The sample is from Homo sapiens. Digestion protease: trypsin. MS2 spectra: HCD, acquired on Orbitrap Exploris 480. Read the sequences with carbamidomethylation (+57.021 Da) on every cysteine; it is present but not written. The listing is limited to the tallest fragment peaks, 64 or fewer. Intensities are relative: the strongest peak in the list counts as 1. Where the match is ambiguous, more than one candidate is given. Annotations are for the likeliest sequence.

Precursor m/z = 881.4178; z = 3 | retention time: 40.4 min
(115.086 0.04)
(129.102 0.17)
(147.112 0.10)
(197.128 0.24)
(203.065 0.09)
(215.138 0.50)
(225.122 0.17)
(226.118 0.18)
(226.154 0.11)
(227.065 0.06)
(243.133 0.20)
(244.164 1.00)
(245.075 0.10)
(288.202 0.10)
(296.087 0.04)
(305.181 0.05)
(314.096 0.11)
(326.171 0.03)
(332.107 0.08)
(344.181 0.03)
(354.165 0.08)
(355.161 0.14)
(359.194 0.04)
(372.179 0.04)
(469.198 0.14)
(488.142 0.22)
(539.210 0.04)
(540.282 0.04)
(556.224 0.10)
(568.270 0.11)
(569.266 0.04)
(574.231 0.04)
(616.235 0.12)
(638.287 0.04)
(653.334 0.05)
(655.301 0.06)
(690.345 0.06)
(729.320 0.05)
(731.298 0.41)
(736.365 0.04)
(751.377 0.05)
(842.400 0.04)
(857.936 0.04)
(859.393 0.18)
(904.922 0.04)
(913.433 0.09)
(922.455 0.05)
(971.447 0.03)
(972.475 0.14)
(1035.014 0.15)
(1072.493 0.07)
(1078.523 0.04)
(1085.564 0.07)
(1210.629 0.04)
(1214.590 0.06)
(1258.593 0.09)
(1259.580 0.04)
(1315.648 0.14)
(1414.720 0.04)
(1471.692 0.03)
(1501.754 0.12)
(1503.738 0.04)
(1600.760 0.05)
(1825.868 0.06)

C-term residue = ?
That is lysine (K).

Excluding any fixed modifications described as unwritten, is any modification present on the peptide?
Nope.

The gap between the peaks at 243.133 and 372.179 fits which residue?
Here the gap is 129.046, a match for glutamate (E) with its residue mass of 129.043.

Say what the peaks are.
244.164 y(2)
215.138 a(2)
731.298 y(6)
488.142 PCDD internal
243.133 b(2)
859.393 y(7)
226.118 PQ internal
225.122 b(2)-H2O
129.102 y(1)-H2O
1035.014 y(18) 2+
469.198 PQEN internal
355.161 PQE internal
1315.648 y(11)
972.475 y(8)
1501.754 y(13)
616.235 y(5)-H2O
314.096 EDS-H2O internal
568.270 PQENV internal
226.154 y(2)-H2O
245.075 ED internal
556.224 b(5)-H2O
147.112 y(1)
203.065 DS internal
354.165 b(3)-H2O
332.107 EDS internal
1085.564 y(9)
655.301 PQENVS internal
227.065 ED-H2O internal
1214.590 y(10)
751.377 y(13) 2+
922.455 y(16) 2+
1414.720 y(12)
857.936 y(15) 2+
1078.523 y(19) 2+
372.179 b(3)
574.231 b(5)
359.194 y(3)
344.181 a(3)

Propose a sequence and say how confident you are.
ELEDSPQENVSVTEIIKPCDDPK [confident, 99%]

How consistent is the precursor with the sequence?
The calculated m/z comes out at 881.4216, for an error of -4.3 ppm.

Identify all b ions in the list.
b2, b3 and b5.

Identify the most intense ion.
The annotation at m/z 244.164 is y(2), which stands for the last 2 residues (PK), charge 1+.